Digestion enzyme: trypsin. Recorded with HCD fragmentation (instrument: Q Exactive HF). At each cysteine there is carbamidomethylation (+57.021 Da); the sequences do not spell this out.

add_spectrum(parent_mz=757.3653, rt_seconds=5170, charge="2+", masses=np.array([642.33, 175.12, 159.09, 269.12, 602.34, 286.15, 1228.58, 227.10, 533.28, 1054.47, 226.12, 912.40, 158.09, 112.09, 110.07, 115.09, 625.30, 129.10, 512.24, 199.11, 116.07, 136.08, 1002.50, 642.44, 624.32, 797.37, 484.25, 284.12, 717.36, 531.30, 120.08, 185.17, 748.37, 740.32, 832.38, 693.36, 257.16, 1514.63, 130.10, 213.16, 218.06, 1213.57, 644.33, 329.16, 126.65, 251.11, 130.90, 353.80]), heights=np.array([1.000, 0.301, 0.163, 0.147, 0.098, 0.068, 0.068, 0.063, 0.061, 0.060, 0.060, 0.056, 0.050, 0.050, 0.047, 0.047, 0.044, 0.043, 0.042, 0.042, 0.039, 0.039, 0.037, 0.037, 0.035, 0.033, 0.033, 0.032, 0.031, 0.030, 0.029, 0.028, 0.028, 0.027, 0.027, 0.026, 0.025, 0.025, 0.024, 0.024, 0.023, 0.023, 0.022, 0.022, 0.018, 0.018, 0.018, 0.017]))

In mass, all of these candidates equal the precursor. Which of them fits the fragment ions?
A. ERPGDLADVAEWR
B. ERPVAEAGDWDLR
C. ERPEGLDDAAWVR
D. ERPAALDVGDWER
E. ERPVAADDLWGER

Select C (ERPEGLDDAAWVR). Match counts for b and y ions: 3 for A, 4 for B, 12 for C, 3 for D and 4 for E.

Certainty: strong
Peak annotations: {"175.12": "y1", "531.30": "y4", "602.34": "y5", "717.36": "y6", "832.38": "y7", "1002.50": "y9", "1228.58": "y11", "286.15": "b2", "512.24": "b4", "797.37": "b7", "912.40": "b8", "1054.47": "b10", "158.09": "y1-17", "257.16": "y2-17", "269.12": "b2-17", "748.37": "precursor-18(2+)", "284.12": "internal PEG", "329.16": "internal AAW", "112.09": "imm. R-17", "159.09": "imm. W"}